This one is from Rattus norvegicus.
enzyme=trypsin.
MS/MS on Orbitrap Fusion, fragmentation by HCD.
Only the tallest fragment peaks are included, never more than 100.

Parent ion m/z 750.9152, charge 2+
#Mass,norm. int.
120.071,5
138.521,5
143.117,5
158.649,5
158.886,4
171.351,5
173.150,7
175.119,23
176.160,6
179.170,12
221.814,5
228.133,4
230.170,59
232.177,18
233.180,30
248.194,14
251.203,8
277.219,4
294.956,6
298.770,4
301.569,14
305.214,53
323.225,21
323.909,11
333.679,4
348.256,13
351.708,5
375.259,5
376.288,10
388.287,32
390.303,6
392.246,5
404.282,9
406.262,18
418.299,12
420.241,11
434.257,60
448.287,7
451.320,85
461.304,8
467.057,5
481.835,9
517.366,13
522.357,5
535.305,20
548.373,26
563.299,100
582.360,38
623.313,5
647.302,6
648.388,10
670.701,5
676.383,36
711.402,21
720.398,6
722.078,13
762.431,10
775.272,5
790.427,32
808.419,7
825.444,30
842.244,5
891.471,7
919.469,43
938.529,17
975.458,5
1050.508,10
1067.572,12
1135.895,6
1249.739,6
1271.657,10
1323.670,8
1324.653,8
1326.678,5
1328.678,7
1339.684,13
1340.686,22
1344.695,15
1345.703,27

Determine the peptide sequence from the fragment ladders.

The precursor, m/z 750.9152 with charge state 2+, has neutral mass 1499.816 Da.

y ions in order from the C-terminus, measured from water plus a proton (19.018):
y1 451.320: +432.302 = K(+304.21)
y2 582.360: +131.040 = M
y3 711.402: +129.042 = E
y4 825.444: +114.042 = N
y5 938.529: +113.085 = L/I
y6 1067.572: +129.043 = E
Remainder from the last y ion to MH+: 433.25 = E with the terminal +304.21

Reading from the N-terminal end, the b series starts at a proton (1.007):
b1 434.257: +433.250 = E with the terminal +304.21
b2 563.299: +129.042 = E
b3 676.383: +113.084 = L/I
b4 790.427: +114.044 = N
b5 919.469: +129.042 = E
b6 1050.508: +131.039 = M
Whole peptide (MH+, less water) minus the last b ion: 432.30 = K(+304.21)

Calculated mass 1499.815 Da; matched peptide [+304.2071]-EEINEMK[+304.2071]. The steps do not tell L from I, so the letters chosen there are not shown by the ladders.

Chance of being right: 98%
Interpreted peaks: b2 = 563.30, y1 = 451.32, b1 = 434.26, tag ion = 305.21, b5 = 919.47, y2 = 582.36, b3 = 676.38, b4 = 790.43, y4 = 825.44, y3 = 711.40, a2 = 535.31, a1 = 406.26, y5 = 938.53, y6 = 1067.57, a4 = 762.43, b6 = 1050.51, a3 = 648.39, y4-NH3 = 808.42, a5 = 891.47, int IN = 228.13